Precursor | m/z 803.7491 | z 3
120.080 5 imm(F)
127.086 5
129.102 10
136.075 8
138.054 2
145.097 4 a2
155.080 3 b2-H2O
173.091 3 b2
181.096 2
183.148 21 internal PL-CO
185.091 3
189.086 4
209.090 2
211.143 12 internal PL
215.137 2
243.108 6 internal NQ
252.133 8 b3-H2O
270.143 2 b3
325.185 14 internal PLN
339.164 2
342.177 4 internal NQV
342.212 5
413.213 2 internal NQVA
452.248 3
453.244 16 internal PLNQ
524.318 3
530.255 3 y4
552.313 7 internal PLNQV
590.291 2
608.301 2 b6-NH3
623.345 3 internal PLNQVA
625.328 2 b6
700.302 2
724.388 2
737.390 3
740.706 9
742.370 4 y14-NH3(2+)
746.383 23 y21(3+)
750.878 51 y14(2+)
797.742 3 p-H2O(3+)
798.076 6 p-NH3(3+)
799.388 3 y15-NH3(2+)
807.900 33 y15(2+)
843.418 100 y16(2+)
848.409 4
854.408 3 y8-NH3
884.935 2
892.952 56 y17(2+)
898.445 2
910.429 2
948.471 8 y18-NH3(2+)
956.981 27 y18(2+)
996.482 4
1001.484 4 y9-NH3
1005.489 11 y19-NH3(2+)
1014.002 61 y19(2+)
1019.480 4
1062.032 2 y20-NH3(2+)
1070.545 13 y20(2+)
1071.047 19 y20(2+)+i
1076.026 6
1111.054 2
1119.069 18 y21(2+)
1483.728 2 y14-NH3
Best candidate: ATPLNQVANPNSAIFGGARPREE (fairly high, 90%)
Mods: none | Elemental formula: C103H165N33O34 | Calculated monoisotopic mass: 2408.2197 Da | Error: +2.4 ppm | Cleavages seen: 9 of 22 | Precursor neutral mass: 2408.225 Da

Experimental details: The sample is from Homo sapiens. Conditions of this sample: material: tumor tissue; clinical group: clear cell renal cell carcinoma; extract: HLA class II peptides (Tü39 and L243 immunoprecipitation). The peptides were analyzed without enzymatic digestion. The fragmentation method was HCD, and the measurements were made on LTQ Orbitrap.